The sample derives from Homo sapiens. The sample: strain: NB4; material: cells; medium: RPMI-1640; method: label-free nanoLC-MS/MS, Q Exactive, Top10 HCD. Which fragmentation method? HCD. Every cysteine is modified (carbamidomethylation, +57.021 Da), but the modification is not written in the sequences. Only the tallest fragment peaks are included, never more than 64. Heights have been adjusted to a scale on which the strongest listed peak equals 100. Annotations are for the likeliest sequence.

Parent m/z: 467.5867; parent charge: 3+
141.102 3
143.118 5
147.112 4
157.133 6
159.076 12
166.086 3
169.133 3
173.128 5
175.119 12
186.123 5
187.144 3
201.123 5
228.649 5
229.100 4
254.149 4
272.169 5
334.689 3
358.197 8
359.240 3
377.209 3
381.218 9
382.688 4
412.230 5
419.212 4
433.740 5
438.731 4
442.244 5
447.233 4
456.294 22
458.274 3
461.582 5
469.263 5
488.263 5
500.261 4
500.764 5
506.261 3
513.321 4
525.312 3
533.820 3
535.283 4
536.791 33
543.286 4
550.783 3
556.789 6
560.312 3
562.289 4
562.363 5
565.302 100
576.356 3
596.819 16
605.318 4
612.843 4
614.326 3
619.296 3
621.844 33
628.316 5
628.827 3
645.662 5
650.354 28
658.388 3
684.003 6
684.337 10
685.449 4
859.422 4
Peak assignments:
565.30 y10^2
621.84 y11^2
536.79 y9^2
650.35 y12^2
175.12 y1
159.08 b2
381.22 y6^2
556.79 y10-17^2
461.58 prec-18^3
488.26 y8^2
612.84 y11-18^2
859.42 y7-17
438.73 y7^2
254.15 b3-18
506.26 y4
Best hit: TGLGPVDRVETTR
How sure: 99%
Could also be: none found
Modifications: none
Molecular formula: C58H101N19O21
From protein: Phosphoribosylformylglycinamidine synthase (PFAS, O15067)
Residues: 111-123
Species: Homo sapiens
Order not shown by the fragments: R8-V9, E10-T12